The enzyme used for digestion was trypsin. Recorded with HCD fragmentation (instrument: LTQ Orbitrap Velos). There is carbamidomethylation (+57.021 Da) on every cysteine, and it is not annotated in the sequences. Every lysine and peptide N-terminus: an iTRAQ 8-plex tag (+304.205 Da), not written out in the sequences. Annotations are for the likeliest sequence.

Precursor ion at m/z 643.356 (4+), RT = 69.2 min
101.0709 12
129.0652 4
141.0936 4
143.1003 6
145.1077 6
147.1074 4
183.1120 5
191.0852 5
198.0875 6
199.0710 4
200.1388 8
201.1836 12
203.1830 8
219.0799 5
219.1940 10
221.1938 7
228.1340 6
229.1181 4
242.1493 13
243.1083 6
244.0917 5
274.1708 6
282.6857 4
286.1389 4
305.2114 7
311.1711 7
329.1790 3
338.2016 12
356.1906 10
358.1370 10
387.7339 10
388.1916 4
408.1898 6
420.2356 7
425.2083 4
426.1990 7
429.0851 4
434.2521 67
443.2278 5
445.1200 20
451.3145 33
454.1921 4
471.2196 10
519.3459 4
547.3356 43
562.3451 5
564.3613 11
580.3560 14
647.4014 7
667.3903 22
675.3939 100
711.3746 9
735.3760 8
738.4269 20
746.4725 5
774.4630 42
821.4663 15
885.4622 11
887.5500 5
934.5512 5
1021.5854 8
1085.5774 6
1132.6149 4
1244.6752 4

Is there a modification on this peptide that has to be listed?
Yep: oxidation on M14.

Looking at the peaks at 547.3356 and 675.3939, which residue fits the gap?
Difference 128.0583, in line with glutamine (Q) (residue mass 128.0586).

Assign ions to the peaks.
451.3145 -> y(1) +K | 580.3560 -> y(2) +E | 667.3903 -> y(3) +S | 738.4269 -> y(4) +A | 885.4622 -> y(5) +M(ox) | 1085.5774 -> y(7) +SI | 434.2521 -> b(1) +E | 547.3356 -> b(2) +L | 675.3939 -> b(3) +Q | 774.4630 -> b(4) +V | 887.5500 -> b(5) +L | 1244.6752 -> b(9) | 562.3451 -> y(2)-H2O | 821.4663 -> y(5)-CH4SO | 934.5512 -> y(6)-CH4SO | 1021.5854 -> y(7)-CH4SO | 519.3459 -> a(2) | 647.4014 -> a(3) | 746.4725 -> a(4) | 129.0652 -> internal-GA | 191.0852 -> internal-M(ox)A-CO | 200.1388 -> internal-QV-CO | 219.0799 -> internal-M(ox)A | 228.1340 -> internal-QV | 229.1181 -> internal-LD | 242.1493 -> internal-LQ | 243.1083 -> internal-GAN | 244.0917 -> internal-DGA | 286.1389 -> internal-LDG | 311.1711 -> internal-IQS-H2O | 329.1790 -> internal-IQS | 356.1906 -> internal-NIQ | 358.1370 -> internal-DGAN | 443.2278 -> internal-NIQS | 101.0709 -> imm. Q | 305.2114 -> cleaved tag

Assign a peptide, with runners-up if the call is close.
  ELQVLDGANIQSIM(ox)ASEK (99%)